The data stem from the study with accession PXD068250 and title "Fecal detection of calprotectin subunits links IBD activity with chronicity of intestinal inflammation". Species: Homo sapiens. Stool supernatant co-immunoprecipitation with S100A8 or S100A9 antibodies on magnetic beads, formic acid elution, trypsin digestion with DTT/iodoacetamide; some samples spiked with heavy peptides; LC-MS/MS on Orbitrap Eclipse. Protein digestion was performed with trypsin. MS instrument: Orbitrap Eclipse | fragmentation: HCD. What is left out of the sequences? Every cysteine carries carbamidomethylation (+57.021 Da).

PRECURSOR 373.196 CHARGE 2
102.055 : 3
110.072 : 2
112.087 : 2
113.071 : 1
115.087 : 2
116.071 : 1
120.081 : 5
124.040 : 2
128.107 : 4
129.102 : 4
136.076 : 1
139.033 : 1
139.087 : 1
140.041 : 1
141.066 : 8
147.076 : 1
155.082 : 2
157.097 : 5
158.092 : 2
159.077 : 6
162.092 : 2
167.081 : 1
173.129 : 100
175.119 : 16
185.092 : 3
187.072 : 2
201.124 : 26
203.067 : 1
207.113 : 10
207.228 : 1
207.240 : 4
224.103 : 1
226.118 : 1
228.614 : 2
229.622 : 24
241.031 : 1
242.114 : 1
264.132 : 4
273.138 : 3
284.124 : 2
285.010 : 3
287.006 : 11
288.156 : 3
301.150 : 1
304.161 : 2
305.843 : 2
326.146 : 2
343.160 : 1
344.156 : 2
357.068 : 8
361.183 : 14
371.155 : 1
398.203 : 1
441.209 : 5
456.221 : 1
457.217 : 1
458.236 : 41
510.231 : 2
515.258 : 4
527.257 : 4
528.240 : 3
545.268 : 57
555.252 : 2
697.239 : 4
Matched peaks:
175.119  y1 +R
304.161  y2 +E
361.183  y3 +G
458.236  y4 +P
229.622  y4^2+
545.268  y5 +S
273.138  y5^2+
201.124  b2 +SL
288.156  b3 +S
158.092  y1-NH3
344.156  y3-NH3
441.209  y4-NH3
527.257  y5-H2O
528.240  y5-NH3
264.132  y5-H2O^2+
173.129  a2
155.082  int(PG)
157.097  int(SP-CO)
159.077  int(GE-CO)
167.081  int(SP-H2O)
185.092  int(SP)
187.072  int(GE)
224.103  int(SPG-H2O)
242.114  int(SPG)
284.124  int(PGE)
371.155  int(SPGE)
102.055  E immonium
112.087  R-NH3 immonium
Likeliest peptide: SLSPGER (confidence 98%)
Modified residues: none
Elemental formula: C30H52N10O12
Monoisotopic mass: 744.3766 Da
Matched intensity: 77%
Backbone bonds with an ion: 5 of 6
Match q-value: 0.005
Order taken from the database: S1-L2